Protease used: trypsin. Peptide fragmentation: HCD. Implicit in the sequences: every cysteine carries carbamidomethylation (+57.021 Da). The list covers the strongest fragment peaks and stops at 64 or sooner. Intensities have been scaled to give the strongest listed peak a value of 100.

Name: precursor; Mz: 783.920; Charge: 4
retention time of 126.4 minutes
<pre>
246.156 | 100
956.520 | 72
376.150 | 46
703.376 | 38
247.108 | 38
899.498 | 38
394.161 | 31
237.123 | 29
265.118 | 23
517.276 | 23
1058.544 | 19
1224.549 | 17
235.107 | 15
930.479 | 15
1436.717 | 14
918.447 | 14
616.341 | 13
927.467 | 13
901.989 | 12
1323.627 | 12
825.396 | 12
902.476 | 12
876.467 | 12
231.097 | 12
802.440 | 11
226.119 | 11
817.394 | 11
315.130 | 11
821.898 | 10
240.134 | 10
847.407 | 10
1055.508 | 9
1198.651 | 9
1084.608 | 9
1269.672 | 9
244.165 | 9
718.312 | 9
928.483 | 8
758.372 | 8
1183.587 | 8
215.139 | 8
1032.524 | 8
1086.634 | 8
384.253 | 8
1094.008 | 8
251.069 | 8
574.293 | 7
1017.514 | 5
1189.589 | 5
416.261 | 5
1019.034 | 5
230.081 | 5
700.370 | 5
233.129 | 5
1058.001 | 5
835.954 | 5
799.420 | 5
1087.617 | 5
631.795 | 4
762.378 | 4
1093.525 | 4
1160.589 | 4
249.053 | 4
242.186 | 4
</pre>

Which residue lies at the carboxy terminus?
That is arginine (R).

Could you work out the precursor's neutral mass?
The expression (m/z − 1.00728) × 4 evaluates to 3131.651 Da.

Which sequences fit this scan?
YTELPYGREDVLKEAVANKGPVSVGVDAR
Assignment confidence: 0.99
Alternative assignments: none close

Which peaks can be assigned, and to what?
- y2, 246.16
- y5, 517.28
- y6, 616.34
- y7, 703.38
- y8, 802.44
- y9, 899.50
- y10, 956.52
- y11, 1084.61
- y12, 1198.65
- y13, 1269.67
- b2, 265.12
- b3, 394.16
- b10, 1224.55
- b11, 1323.63
- b12, 1436.72
- b2-H2O, 247.11
- b3-H2O, 376.15
- a2, 237.12
- int TE, 231.10
- int LK, 242.19
- int PYGRED, 718.31

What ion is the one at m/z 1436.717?
Peak at m/z 1436.717, assigned b12: the first 12 residues (YTELPYGREDVL), charge 1+.

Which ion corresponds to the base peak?
Ion y2 is the peak at m/z 246.156: the last 2 residues (AR), charge 1+.